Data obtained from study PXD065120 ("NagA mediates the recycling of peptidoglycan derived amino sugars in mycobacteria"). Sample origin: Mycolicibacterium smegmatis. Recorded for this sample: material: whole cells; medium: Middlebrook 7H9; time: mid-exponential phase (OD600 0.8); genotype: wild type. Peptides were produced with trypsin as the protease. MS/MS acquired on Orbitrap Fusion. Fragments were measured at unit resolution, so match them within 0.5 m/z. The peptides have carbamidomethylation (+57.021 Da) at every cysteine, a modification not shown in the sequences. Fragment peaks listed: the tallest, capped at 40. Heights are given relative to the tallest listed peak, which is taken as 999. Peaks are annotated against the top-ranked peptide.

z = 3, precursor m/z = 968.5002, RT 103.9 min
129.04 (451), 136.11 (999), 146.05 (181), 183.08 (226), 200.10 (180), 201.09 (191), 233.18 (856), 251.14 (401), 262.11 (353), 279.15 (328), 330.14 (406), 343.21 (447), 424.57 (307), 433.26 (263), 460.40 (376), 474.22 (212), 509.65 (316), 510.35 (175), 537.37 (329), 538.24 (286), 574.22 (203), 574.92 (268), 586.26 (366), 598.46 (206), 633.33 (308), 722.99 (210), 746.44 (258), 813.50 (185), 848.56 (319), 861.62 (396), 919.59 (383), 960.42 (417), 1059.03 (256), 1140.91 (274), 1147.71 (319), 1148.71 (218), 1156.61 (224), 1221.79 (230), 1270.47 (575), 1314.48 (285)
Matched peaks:
immonium Y: 136.11
a1 or y1-H2O: 129.04
y3: 343.21
b9: 919.59
b9(2+): 460.40
b5: 537.37
b8: 848.56
b11: 1147.71
b11 M+1: 1148.71
y4: 474.22
b11(2+): 574.22
Best hit: RPALVPVDAVEFLTGDVQYTEEMPVK (prob. 0.90)
PTMs: none; Calculated mass: 2902.4786 Da; Precursor error: +0.0 ppm; Share of listed intensity explained: 32%; Backbone bonds with an ion: 6 of 25; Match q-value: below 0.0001; Protein: Nucleoside triphosphate pyrophosphohydrolase (mazG, A0R3C4); Position in protein: 10-35; Protein's organism: Mycolicibacterium smegmatis; Measured neutral mass: 2902.479 Da